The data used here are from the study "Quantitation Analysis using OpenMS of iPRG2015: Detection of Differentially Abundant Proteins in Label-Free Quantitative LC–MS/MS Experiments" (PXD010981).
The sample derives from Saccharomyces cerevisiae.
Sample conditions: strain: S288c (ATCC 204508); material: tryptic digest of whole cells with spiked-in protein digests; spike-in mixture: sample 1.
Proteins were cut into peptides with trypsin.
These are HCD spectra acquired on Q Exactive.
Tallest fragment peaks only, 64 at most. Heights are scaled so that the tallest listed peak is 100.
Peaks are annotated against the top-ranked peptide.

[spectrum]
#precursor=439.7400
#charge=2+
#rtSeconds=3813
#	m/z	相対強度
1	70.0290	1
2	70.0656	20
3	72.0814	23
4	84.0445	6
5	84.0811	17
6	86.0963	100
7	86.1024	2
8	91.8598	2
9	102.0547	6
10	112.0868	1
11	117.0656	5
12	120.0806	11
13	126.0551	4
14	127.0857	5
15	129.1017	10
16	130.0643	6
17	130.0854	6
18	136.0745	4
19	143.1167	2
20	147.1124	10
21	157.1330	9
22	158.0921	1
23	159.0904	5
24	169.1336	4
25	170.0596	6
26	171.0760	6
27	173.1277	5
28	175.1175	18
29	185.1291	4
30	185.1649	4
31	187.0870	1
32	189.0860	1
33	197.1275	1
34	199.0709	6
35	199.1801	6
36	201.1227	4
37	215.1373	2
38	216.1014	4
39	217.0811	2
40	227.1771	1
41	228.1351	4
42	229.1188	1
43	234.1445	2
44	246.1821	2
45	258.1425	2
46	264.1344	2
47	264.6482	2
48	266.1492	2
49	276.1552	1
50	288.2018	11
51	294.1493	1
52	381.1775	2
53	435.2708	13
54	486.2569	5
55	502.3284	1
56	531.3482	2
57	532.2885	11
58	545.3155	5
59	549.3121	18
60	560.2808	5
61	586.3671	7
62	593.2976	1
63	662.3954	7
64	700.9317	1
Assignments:
y1 +R: 175.1175
y2 +L: 288.2018
y3 +F: 435.2708
y4 +N: 549.3121
y5 +L: 662.3954
b2 +ES: 217.0811
y1-NH3: 158.0921
y4-NH3: 532.2885
b2-H2O: 199.0709
a1: 102.0547
a2: 189.0860
int(SL-CO): 173.1277
int(SL): 201.1227
int(LN): 228.1351
imm(E-H2O): 84.0445
imm(L/I): 86.0963
imm(R-NH3): 112.0868
imm(F): 120.0806
Sequences that fit:
  ESLNFLR (confident)
Modified residues: none; Elemental formula: C39H63N11O12; Theoretical neutral mass: 877.4658 Da; Error: -0.4 ppm; Bond coverage: 5 of 6; Organism: Saccharomyces cerevisiae; Neutral mass: 877.465 Da; Residues the ladder does not order: E1-S2